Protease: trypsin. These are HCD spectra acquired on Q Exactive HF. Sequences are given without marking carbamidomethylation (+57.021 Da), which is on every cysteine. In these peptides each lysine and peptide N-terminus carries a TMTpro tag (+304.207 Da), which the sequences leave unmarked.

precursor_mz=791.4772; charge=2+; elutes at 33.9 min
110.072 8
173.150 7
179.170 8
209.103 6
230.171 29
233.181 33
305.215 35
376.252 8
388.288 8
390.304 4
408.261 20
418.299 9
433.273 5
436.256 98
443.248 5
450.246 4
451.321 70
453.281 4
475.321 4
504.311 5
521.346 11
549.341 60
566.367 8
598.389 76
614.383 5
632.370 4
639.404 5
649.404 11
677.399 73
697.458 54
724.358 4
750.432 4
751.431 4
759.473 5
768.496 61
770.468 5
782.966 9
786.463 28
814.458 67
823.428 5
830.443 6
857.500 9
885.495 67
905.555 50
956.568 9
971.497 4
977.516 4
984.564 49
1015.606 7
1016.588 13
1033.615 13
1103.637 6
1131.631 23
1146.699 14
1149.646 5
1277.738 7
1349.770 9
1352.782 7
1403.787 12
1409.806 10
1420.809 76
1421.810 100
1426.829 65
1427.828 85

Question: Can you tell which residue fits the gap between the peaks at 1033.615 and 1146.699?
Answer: A gap of 113.084 fits leucine or isoleucine (L/I), residue mass 113.084.

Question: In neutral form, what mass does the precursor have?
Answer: 1580.940 Da, where the mass equals 2 times (m/z − 1.00728).

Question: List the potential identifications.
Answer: MIQHAVFK
Match confidence: high, 99%

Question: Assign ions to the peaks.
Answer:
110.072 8 imm. H
173.150 7 ?
179.170 8 ?
209.103 6 int(HA)
230.171 29 ?
233.181 33 ?
305.215 35 cleaved tag
376.252 8 ?
388.288 8 ?
390.304 4 ?
408.261 20 a1+
418.299 9 ?
433.273 5 ?
436.256 98 b1+
443.248 5 b5++
450.246 4 int(IQHA)
451.321 70 y1+
453.281 4 y5++
475.321 4 ?
504.311 5 ?
521.346 11 a2+
549.341 60 b2+
566.367 8 ?
598.389 76 y2+
614.383 5 ?
632.370 4 ?
639.404 5 ?
649.404 11 a3+
677.399 73 b3+
697.458 54 y3+
724.358 4 ?
750.432 4 ?
751.431 4 ?
759.473 5 ?
768.496 61 y4+
770.468 5 ?
782.966 9 precursor-NH3++
786.463 28 a4+
814.458 67 b4+
823.428 5 ?
830.443 6 ?
857.500 9 a5+
885.495 67 b5+
905.555 50 y5+
956.568 9 a6+
971.497 4 ?
977.516 4 ?
984.564 49 b6+
1015.606 7 ?
1016.588 13 y6-NH3+
1033.615 13 y6+
1103.637 6 a7+
1131.631 23 b7+
1146.699 14 y7+
1149.646 5 ?
1277.738 7 ?
1349.770 9 ?
1352.782 7 ?
1403.787 12 ?
1409.806 10 ?
1420.809 76 ?
1421.810 100 ?
1426.829 65 ?
1427.828 85 ?

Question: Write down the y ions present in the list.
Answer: y1, y2, y3, y4, y5, y6 and y7.